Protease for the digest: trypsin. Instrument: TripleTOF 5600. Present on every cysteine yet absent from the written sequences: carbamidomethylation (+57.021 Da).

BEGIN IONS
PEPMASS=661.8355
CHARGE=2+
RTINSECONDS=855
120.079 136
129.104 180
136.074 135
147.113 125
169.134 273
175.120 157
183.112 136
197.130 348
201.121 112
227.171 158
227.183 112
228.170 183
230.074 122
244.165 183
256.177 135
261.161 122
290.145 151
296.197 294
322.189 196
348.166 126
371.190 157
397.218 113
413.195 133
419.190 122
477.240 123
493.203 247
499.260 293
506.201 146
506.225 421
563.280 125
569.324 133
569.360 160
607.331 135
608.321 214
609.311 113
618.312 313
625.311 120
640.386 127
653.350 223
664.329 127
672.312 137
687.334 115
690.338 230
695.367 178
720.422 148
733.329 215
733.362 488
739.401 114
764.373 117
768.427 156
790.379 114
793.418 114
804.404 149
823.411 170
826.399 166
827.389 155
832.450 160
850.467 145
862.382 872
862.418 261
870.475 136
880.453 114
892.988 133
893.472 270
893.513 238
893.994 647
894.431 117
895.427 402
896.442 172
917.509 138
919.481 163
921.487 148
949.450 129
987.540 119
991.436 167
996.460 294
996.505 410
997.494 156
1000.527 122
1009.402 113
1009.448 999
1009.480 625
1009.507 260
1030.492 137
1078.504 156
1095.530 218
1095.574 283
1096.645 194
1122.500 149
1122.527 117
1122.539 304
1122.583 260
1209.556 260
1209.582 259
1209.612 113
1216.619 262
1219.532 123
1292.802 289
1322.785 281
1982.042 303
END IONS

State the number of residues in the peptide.
Number of residues: 11.

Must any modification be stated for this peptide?
None.

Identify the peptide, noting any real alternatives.
1. ISIFENLSEDR - confident, 99%

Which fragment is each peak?
120.079 = F immonium, 175.120 = y1, 183.112 = b2-H2O, 201.121 = b2, 290.145 = y2, 296.197 = b3-H2O, 419.190 = y3, 506.225 = y4, 687.334 = b6-NH3, 733.362 = y6, 862.382 = y7, 991.436 = y8-H2O, 1009.448 = y8, 1122.539 = y9, 1209.582 = y10

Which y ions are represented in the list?
y1, y2, y3, y4, y6, y7, y8, y9 and y10.

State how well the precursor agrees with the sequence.
Calculation gives m/z 661.8330, hence an error of +3.8 ppm.

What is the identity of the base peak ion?
You are looking at y8 at m/z 1009.448, which corresponds to the last 8 residues (FENLSEDR), charge 1+.

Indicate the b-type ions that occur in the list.
b2.